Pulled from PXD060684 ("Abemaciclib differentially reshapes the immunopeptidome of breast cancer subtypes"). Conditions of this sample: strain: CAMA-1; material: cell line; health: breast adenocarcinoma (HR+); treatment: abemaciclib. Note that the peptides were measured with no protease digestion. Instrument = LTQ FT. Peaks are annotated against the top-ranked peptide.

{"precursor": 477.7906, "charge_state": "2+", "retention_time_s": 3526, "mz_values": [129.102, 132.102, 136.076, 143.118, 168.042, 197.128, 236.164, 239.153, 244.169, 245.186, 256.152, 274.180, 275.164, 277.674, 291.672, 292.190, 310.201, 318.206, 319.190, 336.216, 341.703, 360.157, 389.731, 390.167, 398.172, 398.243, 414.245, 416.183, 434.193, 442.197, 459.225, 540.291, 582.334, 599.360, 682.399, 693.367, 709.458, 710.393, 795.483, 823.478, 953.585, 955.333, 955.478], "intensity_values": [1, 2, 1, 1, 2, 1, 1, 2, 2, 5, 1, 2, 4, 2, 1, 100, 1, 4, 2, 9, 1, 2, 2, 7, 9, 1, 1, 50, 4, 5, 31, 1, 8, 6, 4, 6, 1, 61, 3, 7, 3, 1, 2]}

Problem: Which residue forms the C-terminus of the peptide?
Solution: The residue is leucine or isoleucine (L/I).

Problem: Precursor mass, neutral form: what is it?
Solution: 953.567 Da, i.e. (m/z − 1.00728) × 2.

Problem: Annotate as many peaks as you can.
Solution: 132.10: y1; 245.19: y2; 414.25: b4; 256.15: b5^2; 582.33: b6; 291.67: b6^2; 710.39: b7; 823.48: b8; 693.37: b7-17; 143.12: a2; 682.40: a7; 795.48: a8

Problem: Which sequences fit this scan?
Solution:
1) AVRSPAQIL, probability 99%